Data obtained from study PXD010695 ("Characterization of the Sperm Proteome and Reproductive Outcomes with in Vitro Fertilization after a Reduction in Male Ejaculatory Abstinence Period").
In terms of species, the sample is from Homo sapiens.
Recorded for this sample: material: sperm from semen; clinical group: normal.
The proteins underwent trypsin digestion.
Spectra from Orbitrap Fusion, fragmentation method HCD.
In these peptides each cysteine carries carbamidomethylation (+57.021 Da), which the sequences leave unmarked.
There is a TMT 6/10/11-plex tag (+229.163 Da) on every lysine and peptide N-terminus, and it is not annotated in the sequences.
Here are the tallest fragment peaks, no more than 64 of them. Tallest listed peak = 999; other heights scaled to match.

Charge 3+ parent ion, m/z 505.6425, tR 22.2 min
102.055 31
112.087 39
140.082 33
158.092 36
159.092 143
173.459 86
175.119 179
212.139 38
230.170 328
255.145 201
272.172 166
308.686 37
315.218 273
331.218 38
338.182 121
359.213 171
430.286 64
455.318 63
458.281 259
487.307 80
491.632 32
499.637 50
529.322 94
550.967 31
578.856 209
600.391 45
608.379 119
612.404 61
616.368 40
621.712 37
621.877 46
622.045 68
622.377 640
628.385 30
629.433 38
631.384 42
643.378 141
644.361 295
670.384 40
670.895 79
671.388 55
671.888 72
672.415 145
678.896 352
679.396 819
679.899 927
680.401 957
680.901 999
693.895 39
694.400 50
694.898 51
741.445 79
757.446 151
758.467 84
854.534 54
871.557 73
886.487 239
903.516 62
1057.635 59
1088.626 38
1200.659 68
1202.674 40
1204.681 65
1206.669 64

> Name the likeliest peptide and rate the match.
EVWLEKPR
Match confidence: almost certain, 99%
Runners-up: n/a

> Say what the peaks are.
y1+: 175.12
y2+: 272.17
y3+: 629.43
y3++: 315.22
y4+: 758.47
y5+: 871.56
y6+: 1057.64
y6++: 529.32
y7++: 578.86
b1+: 359.21
b2+: 458.28
b3+: 644.36
b4+: 757.45
b5+: 886.49
b6++: 622.38
y1-NH3+: 158.09
y2-NH3+: 255.15
y3-NH3+: 612.40
y4-NH3+: 741.45
y5-NH3+: 854.53
a1+: 331.22
a2+: 430.29
a3+: 616.37
prec-H2O+++: 499.64
int. LEK: 600.39
imm(E): 102.06
imm(R-NH3): 112.09
imm(W): 159.09
whole tag: 230.17

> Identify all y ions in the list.
y1, y2, y3, y4, y5, y6 and y7.

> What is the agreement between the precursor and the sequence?
Theoretical m/z = 505.6414, thus error = +2.3 ppm.

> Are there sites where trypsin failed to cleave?
The peptide contains none.

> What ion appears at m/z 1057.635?
The signal at m/z 1057.635 corresponds to y6+, namely the last 6 residues (WLEKPR), charge 1+.